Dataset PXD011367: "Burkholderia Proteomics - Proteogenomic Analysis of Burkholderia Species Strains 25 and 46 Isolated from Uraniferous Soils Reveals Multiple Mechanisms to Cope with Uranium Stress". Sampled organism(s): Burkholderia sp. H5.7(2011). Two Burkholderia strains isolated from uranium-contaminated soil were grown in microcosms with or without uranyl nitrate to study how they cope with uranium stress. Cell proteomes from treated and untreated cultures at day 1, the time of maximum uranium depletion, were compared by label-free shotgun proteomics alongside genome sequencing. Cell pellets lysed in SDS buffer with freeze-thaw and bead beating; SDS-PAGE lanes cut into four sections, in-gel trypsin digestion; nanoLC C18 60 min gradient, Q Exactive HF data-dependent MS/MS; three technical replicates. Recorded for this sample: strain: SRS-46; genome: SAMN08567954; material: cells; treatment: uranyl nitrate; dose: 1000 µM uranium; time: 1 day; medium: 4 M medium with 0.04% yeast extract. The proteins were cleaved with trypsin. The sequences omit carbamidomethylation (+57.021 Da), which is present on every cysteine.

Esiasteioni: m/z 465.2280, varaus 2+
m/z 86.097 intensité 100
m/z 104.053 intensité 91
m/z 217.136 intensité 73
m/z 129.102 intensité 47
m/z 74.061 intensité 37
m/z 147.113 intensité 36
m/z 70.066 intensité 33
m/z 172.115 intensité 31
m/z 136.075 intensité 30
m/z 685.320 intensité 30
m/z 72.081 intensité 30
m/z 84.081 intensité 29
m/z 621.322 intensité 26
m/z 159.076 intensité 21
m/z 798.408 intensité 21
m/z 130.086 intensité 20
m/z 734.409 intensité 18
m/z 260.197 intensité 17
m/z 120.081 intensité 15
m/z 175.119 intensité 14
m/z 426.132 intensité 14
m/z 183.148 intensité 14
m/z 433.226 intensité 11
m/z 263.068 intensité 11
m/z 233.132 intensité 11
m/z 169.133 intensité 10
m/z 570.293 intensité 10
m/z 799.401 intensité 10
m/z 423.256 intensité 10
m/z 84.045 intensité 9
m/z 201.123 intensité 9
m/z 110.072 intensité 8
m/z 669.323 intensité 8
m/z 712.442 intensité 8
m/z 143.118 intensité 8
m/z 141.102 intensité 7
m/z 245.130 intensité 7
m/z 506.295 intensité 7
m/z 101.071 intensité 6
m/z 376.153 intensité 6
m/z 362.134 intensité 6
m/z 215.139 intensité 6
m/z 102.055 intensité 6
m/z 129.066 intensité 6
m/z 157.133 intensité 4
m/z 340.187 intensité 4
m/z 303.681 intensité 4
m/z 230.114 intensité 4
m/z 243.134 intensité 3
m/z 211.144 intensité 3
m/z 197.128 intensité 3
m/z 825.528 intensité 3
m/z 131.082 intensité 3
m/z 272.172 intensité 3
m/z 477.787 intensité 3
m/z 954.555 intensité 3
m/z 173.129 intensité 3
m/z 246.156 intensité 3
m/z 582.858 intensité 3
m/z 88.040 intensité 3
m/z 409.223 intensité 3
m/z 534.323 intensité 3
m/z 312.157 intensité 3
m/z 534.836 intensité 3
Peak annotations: {"147.11": "y1 +K", "260.20": "y2 +L", "423.26": "y3 +Y", "570.29": "y4 +M[+15.9949]", "685.32": "y5 +D", "798.41": "y6 +L", "245.13": "b2 +ML", "129.10": "y1-18", "130.09": "y1-17", "506.30": "y4-64", "621.32": "y5-64", "734.41": "y6-64", "217.14": "a2", "433.23": "prec-64^2", "263.07": "DM[+15.9949] internal", "376.15": "LDM[+15.9949] internal", "426.13": "DM[+15.9949]Y internal", "84.08": "imm. K-17", "86.10": "imm. L/I", "88.04": "imm. D", "104.05": "imm. M", "136.08": "imm. Y"}
Leading candidate: MLDM[+15.9949]YLK
Certainty: confident, 99%
Mods: oxidation on M4
Chemical formula: C41H68N8O12S2
Monoisotopic mass: 928.4398 Da
Explained intensity: 62%
From protein: Type VI secretion system tube protein Hcp (hcp, A0A106IEA9)
Position in protein: 1-7
Precursor neutral mass: 928.441 Da